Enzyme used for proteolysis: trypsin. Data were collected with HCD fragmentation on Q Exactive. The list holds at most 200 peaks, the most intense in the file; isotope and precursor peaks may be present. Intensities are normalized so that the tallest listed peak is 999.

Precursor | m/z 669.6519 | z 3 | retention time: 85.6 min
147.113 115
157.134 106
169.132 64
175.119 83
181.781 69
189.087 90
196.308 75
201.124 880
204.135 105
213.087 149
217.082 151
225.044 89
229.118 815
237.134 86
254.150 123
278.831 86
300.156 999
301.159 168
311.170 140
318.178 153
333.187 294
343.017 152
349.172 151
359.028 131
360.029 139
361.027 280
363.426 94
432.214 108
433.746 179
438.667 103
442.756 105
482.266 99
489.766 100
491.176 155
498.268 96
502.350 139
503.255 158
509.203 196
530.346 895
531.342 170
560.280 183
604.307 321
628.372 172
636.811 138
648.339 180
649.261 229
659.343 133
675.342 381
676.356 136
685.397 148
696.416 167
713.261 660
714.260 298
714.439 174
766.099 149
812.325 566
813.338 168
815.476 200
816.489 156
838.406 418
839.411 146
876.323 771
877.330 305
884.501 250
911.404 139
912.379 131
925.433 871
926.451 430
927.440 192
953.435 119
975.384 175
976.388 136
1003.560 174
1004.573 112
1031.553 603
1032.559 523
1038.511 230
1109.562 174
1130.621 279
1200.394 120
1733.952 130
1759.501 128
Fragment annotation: 147.113 is y1 +K, 349.172 is y3 +SD, 509.203 is y4 +C[+57.0215], 713.261 is y6 +GM[+15.9949], 876.323 is y7 +Y, 438.667 is y7^2, 975.384 is y8 +V, 530.346 is b4, 815.476 is b7 +PST, 1031.553 is b9 +SE, 1130.621 is b10 +V, 649.261 is y6-CH4SO, 812.325 is y7-CH4SO, 696.416 is b6-H2O, 884.501 is b8-H2O, 442.756 is b8-H2O^2, 502.350 is a4, 1003.560 is a9, 714.260 is y6 13C, 877.330 is y7 13C, 976.388 is y8 13C, 1032.559 is b9 13C
Ranking:
#1 RIIFPSTSEVYGM[+15.9949]C[+57.0215]SDK as its M+1 isotope [confident, 99%]
Modifications: oxidation on M13 and carbamidomethylation on C14 | Intensity explained: 36% | Cleavages seen: 8 of 16 | Measured neutral mass: 2005.934 Da (M+1 peak) | Stretches of unproven order: R1-F4, P5-T7, S8-E9, G12-M13, S15-D16